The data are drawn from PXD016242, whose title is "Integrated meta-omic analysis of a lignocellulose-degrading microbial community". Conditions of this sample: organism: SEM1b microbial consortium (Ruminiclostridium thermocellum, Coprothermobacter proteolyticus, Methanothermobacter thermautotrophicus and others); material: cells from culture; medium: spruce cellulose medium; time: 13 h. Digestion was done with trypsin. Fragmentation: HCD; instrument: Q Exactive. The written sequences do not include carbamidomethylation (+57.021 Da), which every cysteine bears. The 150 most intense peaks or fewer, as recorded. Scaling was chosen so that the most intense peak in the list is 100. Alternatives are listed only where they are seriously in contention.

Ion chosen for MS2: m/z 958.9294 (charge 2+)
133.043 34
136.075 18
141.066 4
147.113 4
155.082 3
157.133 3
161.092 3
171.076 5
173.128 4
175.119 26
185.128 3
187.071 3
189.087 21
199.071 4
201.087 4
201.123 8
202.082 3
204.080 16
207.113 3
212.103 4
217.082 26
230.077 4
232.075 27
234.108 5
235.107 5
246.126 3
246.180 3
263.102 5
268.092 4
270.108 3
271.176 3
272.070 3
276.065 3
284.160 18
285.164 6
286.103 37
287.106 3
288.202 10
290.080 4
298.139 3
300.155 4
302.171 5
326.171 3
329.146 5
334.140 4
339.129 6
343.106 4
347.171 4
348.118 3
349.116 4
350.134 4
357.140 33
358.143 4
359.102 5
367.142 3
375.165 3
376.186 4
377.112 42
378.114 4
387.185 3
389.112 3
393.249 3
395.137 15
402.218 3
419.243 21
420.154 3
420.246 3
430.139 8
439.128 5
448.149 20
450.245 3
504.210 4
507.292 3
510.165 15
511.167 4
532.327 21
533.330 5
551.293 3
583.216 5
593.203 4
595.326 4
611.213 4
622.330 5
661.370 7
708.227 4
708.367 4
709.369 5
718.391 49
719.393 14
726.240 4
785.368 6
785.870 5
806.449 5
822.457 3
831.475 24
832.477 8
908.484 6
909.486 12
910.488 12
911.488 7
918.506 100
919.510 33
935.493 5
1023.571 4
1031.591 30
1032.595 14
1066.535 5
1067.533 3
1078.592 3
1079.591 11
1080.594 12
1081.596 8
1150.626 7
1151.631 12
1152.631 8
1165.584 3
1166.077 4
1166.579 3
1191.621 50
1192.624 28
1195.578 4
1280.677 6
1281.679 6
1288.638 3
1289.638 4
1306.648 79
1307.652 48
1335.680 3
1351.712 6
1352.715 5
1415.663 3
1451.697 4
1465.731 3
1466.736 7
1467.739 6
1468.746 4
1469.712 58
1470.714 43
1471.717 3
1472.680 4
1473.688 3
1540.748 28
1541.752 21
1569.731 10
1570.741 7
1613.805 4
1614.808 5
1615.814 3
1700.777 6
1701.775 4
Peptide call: SECAYDCISLGEIMLR 0.99
Elemental formula: C79H129N21O28S3 | Calculated monoisotopic mass: 1915.8478 Da | Bond coverage: 14 of 15 | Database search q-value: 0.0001 | Protein: PfkB domain protein (Cst_c08190, L7VMX6) | Location: 10-25 | Taxon: Thermoclostridium stercorarium | Precursor neutral mass: 1915.844 Da
Fragment ions:
133.043,Imm-C(cam)
136.075,Imm-Y
173.128,int IS-CO
175.119,y1
187.071,int GE
189.087,a2
199.071,b2-H2O
201.123,int IS
204.080,int CA-CO
207.113,int AY-CO
217.082,b2
232.075,int CA
235.107,int AY
271.176,y2-NH3
272.070,int EC-H2O
276.065,int DC
288.202,y2
290.080,int EC
300.155,int LGE
349.116,a3
350.134,int AYD
359.102,b3-H2O
377.112,b3
378.114,b3+i
387.185,int SLGE
395.137,int CAY
402.218,y3-NH3
419.243,y3
420.154,a4
420.246,y3+i
430.139,b4-H2O
439.128,int YDC
448.149,b4
507.292,y9-H2O^2
510.165,int CAYD
511.167,int CAYD+i
532.327,y4
533.330,y4+i
583.216,a5
593.203,b5-H2O
611.213,b5
661.370,y5
708.227,b6-H2O
718.391,y6
719.393,y6+i
726.240,b6
831.475,y7
832.477,y7+i
918.506,y8
919.510,y8+i
1031.591,y9
1032.595,y9+i
1191.621,y10
1192.624,y10+i
1288.638,y11-H2O
1289.638,y11-H2O+i
1306.648,y11
1307.652,y11+i
1451.697,y12-H2O
1469.712,y12
1470.714,y12+i
1471.717,y12+2i
1540.748,y13
1541.752,y13+i
1700.777,y14
1701.775,y14+i